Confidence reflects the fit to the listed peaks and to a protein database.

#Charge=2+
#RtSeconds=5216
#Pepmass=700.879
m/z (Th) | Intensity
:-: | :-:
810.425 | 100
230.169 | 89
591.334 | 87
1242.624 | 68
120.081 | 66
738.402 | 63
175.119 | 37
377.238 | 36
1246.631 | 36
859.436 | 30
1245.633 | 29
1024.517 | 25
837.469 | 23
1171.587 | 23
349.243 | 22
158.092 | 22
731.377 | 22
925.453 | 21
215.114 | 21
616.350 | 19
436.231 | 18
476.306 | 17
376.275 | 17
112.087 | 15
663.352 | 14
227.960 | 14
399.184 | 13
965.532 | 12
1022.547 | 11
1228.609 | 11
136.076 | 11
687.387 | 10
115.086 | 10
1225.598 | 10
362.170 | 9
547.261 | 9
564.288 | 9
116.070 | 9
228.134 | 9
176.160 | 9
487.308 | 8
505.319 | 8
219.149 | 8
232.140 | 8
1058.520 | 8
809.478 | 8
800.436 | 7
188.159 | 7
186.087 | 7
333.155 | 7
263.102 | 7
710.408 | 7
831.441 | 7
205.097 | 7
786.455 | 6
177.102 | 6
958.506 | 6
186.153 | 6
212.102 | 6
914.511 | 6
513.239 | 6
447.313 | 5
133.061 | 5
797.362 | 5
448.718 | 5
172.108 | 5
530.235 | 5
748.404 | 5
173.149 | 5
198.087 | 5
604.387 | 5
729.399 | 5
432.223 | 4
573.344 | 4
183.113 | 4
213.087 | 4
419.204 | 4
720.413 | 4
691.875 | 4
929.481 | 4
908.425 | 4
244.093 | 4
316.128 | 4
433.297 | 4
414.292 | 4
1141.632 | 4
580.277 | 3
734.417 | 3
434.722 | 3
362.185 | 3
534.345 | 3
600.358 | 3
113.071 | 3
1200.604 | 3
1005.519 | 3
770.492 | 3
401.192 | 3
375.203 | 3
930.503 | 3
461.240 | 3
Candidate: (tmt)-FVN(deam)FVQGFGR
Chance of being right: 99%
Calculated monoisotopic mass: 1399.7451 Da
Bond coverage: 9 of 9
Protein: RH08962p (RpS30, Q7JYY0)
Position in protein: 129-138
Taxon: Drosophila melanogaster
Measured neutral mass: 1399.743 Da
Stretches of unproven order: none
Fragment ions: y1+ = 175.119, y2+ = 232.140, y4+ = 436.231, y5+ = 564.288, y6+ = 663.352, y7+ = 810.425, y8+ = 925.453, y9+ = 1024.517, b1+ = 377.238, b2+ = 476.306, b3+ = 591.334, b4+ = 738.402, b5+ = 837.469, b6+ = 965.532, b7+ = 1022.547, y1-NH3+ = 158.092, y2-NH3+ = 215.114, y3-NH3+ = 362.185, y4-NH3+ = 419.204, y5-NH3+ = 547.261, y8-NH3+ = 908.425, b7-NH3+ = 1005.519, a1+ = 349.243, a4+ = 710.408, a5+ = 809.478, precursor-H2O++ = 691.875, int GF-CO = 177.102, int QG = 186.087, int GF = 205.097, int VQ = 228.134, int N(deam)F = 263.102, int QGF = 333.155, int VN(deam)F = 362.170, int FVQ = 375.203, int FVQG = 432.223, int VN(deam)FV = 461.240, Imm-R-NH3 = 112.087, Imm-F = 120.081, intact tag = 230.169

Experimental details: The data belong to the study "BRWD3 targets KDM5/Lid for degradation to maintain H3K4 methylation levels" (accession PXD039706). The sample derives from Drosophila melanogaster. Sample conditions: material: embryos; time: 18-24 h after egg laying; extract: anti-HA immunoprecipitation; mixed conditions: BRWD3-HA IP and Oregon-R control IP, 3 replicates each. Protein cleavage by trypsin. Data were collected with HCD fragmentation on Orbitrap Fusion.